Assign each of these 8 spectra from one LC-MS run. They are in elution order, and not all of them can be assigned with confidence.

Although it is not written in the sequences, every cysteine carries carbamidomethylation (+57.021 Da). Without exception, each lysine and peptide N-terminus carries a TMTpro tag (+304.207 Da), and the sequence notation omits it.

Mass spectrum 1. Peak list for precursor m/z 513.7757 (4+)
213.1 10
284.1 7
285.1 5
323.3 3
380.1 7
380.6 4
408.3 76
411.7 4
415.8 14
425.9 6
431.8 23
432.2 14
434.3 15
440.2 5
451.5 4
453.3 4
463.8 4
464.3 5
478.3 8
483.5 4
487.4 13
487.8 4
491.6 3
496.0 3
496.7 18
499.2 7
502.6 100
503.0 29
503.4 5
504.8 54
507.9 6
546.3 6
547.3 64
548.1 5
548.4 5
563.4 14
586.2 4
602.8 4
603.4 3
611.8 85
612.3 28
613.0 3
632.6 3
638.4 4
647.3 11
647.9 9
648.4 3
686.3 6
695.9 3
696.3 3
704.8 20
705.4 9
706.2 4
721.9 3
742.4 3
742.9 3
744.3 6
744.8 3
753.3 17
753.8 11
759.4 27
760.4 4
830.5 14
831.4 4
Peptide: ELPDAPTALRDEHQR (probable)
Monoisotopic mass: 2051.0721 Da; Backbone bonds with an ion: 7 of 14; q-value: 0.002
Identified fragments: y10 3+ 408.3 | b5 2+ 415.8 | y11 3+ 432.2 | b1 434.3 | y3 440.2 | y13 3+ 502.6 | b2 547.3 | b2 13C 548.1 | y9 2+ 563.4 | y10 2+ 611.8 | y11 2+ 647.3 | y12 2+ 704.8 | y13 2+ 753.3 | b4 759.4 | b4 13C 760.4 | b5 830.5 | b5 13C 831.4

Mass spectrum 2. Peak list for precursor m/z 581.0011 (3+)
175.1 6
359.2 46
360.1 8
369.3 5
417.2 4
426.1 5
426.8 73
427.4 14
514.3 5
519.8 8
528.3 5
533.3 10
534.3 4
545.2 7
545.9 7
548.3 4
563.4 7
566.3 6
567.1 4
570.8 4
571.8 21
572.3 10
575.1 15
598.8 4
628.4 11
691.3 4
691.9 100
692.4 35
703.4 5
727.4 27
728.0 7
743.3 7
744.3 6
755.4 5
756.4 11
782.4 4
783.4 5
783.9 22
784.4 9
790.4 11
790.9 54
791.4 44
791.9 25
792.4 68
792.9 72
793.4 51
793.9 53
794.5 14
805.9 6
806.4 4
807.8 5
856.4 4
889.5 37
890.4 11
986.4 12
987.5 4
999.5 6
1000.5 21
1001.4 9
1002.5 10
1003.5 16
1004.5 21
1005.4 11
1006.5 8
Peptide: KDWGTADAIR (confident)
Monoisotopic mass: 1739.9816 Da; Backbone bonds with an ion: 8 of 9; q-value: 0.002
Identified fragments: y1 175.1 | y3 359.2 | y3 13C 360.1 | b1 2+ 369.3 | b2 2+ 426.8 | b3 2+ 519.8 | y5 545.2 | b4 2+ 548.3 | parent-H2O 3+ 575.1 | b5 2+ 598.8 | b7 2+ 691.9 | y7 703.4 | b8 2+ 727.4 | b9 2+ 783.9 | y8 889.5 | y8 13C 890.4 | y9-H2O 986.4 | y9 1004.5 | y9 13C 1005.4

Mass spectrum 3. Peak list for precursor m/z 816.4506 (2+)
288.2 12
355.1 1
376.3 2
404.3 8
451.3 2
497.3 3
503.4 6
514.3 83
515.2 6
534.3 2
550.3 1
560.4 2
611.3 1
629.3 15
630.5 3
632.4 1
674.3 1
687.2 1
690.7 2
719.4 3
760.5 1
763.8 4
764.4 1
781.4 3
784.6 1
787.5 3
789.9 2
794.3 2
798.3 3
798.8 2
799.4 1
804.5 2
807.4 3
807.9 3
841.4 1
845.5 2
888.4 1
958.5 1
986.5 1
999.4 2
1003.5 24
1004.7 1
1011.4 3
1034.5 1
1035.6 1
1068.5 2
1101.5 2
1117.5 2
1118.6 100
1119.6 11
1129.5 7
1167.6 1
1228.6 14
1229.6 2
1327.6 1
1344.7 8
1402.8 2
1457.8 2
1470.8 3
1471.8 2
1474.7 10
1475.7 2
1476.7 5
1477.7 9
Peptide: no reliable match

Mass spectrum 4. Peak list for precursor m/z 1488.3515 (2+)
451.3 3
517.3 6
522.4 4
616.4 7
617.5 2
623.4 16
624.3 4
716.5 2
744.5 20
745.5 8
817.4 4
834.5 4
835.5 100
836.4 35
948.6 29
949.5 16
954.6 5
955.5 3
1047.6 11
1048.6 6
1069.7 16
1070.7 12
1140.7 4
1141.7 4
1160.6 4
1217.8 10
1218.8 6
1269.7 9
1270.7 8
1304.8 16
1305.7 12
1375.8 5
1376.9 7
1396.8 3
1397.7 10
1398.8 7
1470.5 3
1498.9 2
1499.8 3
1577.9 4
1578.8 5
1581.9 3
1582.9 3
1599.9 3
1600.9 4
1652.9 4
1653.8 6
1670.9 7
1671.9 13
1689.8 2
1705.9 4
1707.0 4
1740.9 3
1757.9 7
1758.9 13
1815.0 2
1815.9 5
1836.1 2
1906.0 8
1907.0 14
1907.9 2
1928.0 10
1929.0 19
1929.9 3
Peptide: no reliable match

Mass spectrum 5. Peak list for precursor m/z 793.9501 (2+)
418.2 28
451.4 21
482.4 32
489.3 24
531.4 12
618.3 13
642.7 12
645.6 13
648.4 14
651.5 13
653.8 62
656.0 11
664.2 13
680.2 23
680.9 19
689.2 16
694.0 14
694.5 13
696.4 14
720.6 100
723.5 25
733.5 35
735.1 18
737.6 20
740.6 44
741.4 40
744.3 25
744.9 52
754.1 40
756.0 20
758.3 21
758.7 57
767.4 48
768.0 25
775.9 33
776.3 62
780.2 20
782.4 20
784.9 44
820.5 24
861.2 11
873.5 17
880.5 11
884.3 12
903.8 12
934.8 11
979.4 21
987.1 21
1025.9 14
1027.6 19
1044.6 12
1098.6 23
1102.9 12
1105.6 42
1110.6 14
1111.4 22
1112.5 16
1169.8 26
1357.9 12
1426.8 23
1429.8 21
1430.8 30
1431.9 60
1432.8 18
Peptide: none found

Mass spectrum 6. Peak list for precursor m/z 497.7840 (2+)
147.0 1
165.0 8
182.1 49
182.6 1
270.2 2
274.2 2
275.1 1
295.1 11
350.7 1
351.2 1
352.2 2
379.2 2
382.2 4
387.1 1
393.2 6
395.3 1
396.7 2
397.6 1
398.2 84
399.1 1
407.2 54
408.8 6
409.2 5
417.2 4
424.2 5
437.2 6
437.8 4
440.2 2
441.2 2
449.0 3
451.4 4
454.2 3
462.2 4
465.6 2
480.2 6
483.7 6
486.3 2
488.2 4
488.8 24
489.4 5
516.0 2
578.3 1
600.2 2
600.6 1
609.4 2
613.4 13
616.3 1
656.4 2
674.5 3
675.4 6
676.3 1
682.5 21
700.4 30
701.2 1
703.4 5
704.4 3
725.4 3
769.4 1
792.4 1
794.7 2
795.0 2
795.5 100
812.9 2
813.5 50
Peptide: no confident match

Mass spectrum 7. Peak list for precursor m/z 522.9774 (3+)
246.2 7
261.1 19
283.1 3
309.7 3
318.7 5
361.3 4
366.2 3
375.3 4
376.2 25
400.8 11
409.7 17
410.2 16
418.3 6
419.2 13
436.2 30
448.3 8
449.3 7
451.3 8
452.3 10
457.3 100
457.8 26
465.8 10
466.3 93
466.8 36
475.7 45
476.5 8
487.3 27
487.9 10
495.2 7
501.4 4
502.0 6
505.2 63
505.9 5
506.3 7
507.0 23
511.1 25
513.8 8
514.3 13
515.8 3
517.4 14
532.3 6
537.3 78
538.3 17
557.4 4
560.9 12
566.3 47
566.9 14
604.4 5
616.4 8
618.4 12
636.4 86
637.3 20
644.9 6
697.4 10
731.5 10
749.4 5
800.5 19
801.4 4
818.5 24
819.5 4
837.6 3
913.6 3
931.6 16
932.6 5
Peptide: no reliable match

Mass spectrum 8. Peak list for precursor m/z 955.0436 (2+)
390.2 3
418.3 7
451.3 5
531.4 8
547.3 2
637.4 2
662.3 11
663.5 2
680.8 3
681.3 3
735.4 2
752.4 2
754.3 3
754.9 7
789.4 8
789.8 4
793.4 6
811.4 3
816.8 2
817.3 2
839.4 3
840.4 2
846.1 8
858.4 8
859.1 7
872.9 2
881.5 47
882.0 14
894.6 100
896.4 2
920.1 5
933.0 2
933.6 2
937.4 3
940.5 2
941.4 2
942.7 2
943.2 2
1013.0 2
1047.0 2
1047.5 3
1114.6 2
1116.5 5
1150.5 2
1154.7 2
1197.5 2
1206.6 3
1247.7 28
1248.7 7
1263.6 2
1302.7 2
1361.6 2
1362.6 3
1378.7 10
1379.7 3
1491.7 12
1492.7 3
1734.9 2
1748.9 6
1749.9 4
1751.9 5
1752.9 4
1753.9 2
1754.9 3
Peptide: unidentified

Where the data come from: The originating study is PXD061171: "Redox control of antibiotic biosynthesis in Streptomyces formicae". The sample originates from Streptomyces formicae. Sample details: material: whole-cell biomass; medium: SFM agar; time: 5 days growth. Protein digestion was performed with trypsin. Precursors were fragmented using CID; instrument: Orbitrap Eclipse. Fragments were measured at unit resolution, so match them within 0.5 m/z.